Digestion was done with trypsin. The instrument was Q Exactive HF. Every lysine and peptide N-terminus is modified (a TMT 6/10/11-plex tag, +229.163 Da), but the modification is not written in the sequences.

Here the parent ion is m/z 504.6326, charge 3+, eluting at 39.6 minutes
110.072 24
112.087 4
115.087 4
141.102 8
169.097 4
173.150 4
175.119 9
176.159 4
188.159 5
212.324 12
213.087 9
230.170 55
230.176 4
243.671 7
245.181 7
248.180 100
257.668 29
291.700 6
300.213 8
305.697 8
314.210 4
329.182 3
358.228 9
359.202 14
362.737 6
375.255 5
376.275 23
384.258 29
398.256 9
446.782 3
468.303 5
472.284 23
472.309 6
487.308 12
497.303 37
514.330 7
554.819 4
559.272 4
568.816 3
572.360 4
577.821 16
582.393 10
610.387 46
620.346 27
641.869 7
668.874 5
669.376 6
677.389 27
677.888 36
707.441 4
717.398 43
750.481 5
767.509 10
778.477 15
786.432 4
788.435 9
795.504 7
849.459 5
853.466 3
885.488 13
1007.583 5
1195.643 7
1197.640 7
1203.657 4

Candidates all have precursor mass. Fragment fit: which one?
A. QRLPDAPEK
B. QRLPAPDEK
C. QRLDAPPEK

The answer is B. The b and y ion matches total 10 for A, 16 for B and 8 for C.

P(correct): 99%
Explained peaks: {"immonium R-NH3": 112.087, "cleaved tag": 230.170, "b2²⁺": 257.668, "b3-NH3²⁺": 305.697, "b3²⁺": 314.210, "b1": 358.228, "y4²⁺": 359.202, "b4²⁺": 362.737, "y1": 376.275, "b5²⁺": 398.256, "b6²⁺": 446.782, "y2-H2O": 487.308, "b2-NH3": 497.303, "b2": 514.330, "b8²⁺": 568.816, "b3-NH3": 610.387, "y3": 620.346, "b4-NH3": 707.441, "y4": 717.398, "a5": 767.509, "b5-NH3": 778.477, "y5": 788.435, "b5": 795.504, "y6": 885.488, "b7": 1007.583}